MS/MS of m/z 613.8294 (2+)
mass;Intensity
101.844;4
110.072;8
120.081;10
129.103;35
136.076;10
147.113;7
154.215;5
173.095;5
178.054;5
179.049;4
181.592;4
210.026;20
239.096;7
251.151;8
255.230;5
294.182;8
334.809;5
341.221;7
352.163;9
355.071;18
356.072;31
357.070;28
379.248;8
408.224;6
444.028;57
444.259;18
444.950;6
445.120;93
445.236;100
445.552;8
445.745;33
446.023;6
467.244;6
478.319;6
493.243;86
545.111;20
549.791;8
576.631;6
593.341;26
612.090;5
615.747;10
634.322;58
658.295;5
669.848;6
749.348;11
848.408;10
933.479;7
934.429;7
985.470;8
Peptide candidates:
- KLHVDPENFK - 0.99
Chemical formula: C56H87N15O16 | Precursor mass error: -1.0 ppm | Explained intensity: 37% | Bond coverage: 8 of 9 | Precursor neutral mass: 1225.644 Da | Termini: one end was not made by the enzyme | Order taken from the database: P6-E7
Fragment assignments: 110.07: imm(H), 120.08: imm(F), 129.10: y1-H2O, 147.11: y1, 294.18: y2, 352.16: int. HVD, 379.25: b3, 408.22: y3, 467.24: b8^2+, 478.32: b4, 493.24: y8^2+, 549.79: y9^2+, 593.34: b5, 634.32: y5, 749.35: y6, 848.41: y7, 933.48: b8, 985.47: y8

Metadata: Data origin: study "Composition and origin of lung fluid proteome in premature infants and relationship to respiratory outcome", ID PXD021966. Taxon: Homo sapiens. Recorded for this sample: material: tracheal aspirate; clinical group: intubated premature infant with lung injury. Digestion of the proteins employed trypsin. Fragmentation was carried out by HCD, with Q Exactive as the instrument.